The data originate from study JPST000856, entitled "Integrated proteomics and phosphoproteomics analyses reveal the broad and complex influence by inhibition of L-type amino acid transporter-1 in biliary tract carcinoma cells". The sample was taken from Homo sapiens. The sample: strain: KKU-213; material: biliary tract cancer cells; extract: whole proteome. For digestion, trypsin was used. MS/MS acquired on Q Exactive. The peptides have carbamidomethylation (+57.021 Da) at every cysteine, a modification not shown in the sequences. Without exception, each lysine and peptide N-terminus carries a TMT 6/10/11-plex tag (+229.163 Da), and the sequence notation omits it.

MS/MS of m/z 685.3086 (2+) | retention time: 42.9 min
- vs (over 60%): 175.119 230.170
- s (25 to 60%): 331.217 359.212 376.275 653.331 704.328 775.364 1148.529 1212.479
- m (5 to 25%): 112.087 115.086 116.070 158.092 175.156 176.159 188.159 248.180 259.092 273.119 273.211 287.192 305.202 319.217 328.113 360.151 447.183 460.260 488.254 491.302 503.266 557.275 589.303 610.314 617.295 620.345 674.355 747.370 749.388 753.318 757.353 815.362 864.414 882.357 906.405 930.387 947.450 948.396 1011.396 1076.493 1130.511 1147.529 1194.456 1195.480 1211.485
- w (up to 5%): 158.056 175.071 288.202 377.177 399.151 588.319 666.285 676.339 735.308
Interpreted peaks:
175.119	y1
377.177	y3
666.285	y6
753.318	y7
882.357	y8
1011.396	y9
359.212	b1
488.254	b2
617.295	b3
704.328	b4
775.364	b5
906.405	b6
158.092	y1-NH3
273.119	y2-NH3
360.151	y3-NH3
447.183	y4-NH3
735.308	y7-H2O
757.353	b5-H2O
331.217	a1
460.260	a2
589.303	a3
747.370	a5
175.071	int. SS
259.092	int. EE
112.087	immonium R-NH3
230.170	whole tag
Interpretation: EEESAMSSDR
Probability correct: 0.99
PTMs: only the fixed ones | Calculated mass: 1368.6030 Da | Error: -0.3 ppm | Intensity explained: 54% | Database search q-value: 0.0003 | Order not fixed by the main ion series: S8-D9